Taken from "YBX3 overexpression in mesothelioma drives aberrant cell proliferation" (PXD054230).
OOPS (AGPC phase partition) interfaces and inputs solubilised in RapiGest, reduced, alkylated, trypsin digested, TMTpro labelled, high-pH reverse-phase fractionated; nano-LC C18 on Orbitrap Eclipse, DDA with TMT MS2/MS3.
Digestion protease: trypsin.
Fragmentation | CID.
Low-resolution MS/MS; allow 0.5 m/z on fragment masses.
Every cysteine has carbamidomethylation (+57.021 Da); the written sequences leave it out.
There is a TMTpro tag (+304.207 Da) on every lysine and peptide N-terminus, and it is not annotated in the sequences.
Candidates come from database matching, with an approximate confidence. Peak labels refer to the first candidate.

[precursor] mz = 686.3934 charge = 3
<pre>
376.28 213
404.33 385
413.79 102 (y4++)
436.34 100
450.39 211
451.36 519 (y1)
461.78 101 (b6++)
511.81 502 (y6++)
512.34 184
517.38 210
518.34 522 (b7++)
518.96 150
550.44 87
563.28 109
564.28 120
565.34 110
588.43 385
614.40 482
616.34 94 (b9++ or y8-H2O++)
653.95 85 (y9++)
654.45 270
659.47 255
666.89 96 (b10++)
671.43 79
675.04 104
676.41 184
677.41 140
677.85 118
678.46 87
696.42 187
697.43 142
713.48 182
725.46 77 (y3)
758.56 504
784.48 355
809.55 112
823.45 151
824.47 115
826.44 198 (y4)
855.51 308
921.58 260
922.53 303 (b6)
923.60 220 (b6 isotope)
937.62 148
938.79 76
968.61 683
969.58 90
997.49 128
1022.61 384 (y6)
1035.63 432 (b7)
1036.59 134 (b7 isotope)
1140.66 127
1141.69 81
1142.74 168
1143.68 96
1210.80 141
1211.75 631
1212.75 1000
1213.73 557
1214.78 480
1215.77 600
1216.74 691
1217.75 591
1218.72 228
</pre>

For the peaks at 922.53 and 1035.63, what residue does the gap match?
Taking the difference yields 113.10, in agreement with leucine or isoleucine (L/I), residue mass 113.08.

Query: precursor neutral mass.
A neutral mass of 2056.158 Da follows from (m/z − 1.00728) × 3.

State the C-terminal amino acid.
K, that is, lysine.

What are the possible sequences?
TVFVGNLPVTCNK
How sure: 0.99
Other contenders: n/a

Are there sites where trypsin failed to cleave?
The peptide contains none.